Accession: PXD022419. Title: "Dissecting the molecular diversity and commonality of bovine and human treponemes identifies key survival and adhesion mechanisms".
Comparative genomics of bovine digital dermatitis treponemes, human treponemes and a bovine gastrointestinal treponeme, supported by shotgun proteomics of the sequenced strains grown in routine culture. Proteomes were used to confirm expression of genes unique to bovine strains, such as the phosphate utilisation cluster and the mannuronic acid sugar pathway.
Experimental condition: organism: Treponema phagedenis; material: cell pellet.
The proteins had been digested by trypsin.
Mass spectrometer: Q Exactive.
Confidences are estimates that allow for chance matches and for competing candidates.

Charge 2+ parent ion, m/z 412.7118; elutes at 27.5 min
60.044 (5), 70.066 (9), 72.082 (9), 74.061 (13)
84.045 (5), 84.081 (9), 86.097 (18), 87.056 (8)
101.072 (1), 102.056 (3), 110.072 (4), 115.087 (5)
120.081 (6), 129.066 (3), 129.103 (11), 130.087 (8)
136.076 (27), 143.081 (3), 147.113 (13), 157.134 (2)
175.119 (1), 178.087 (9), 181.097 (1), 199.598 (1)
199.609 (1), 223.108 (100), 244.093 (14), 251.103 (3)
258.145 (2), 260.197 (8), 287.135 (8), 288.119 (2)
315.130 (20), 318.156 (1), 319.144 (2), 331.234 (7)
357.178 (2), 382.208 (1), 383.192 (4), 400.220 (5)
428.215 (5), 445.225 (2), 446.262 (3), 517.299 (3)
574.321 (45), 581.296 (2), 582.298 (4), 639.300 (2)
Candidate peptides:
1. SYGADALK | 99%
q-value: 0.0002
Protein match: Valine--tRNA ligase (valS, A0A0B7H1N8)
Residues the ladder does not order: S1-Y2
Identified fragments: 147.113 = y1; 260.197 = y2; 331.234 = y3; 446.262 = y4; 517.299 = y5; 574.321 = y6; 251.103 = b2; 129.103 = y1-H2O; 130.087 = y1-NH3; 60.044 = a1; 223.108 = a2; 101.072 = internal GA-CO; 129.066 = internal GA; 244.093 = internal GAD; 315.130 = internal GADA; 84.081 = K-NH3 immonium; 86.097 = L/I immonium; 136.076 = Y immonium